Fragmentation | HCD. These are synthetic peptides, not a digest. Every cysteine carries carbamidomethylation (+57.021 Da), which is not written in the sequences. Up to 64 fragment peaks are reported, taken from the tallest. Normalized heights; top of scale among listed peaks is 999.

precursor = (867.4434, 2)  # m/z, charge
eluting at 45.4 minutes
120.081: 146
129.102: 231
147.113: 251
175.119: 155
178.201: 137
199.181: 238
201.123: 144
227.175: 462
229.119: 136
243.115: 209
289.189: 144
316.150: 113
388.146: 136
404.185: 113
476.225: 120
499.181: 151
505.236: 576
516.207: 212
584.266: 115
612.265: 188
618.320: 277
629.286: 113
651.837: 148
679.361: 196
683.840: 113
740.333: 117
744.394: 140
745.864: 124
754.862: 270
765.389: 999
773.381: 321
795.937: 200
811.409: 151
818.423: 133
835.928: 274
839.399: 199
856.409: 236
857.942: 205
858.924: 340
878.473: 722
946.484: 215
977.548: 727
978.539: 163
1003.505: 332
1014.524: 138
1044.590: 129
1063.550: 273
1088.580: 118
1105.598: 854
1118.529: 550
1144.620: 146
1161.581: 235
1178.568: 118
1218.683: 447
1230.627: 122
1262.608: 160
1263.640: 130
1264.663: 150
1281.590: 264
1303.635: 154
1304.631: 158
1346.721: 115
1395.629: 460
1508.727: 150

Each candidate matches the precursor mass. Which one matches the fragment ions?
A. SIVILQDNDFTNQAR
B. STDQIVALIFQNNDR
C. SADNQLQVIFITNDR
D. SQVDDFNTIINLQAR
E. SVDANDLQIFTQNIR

Candidate C. b and y ions with a match: 2 for A, 3 for B, 13 for C, 1 for D and 1 for E.

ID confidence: very high, 99%
Marked peaks: 120.081 is imm F, 175.119 is y1, 388.146 is b4, 404.185 is y3, 499.181 is b5-17, 505.236 is y4, 516.207 is b5, 612.265 is b6-17, 618.320 is y5, 629.286 is b6, 765.389 is y6, 856.409 is b8, 858.924 is prec-17^2, 878.473 is y7, 977.548 is y8, 1088.580 is y9-17, 1105.598 is y9, 1218.683 is y10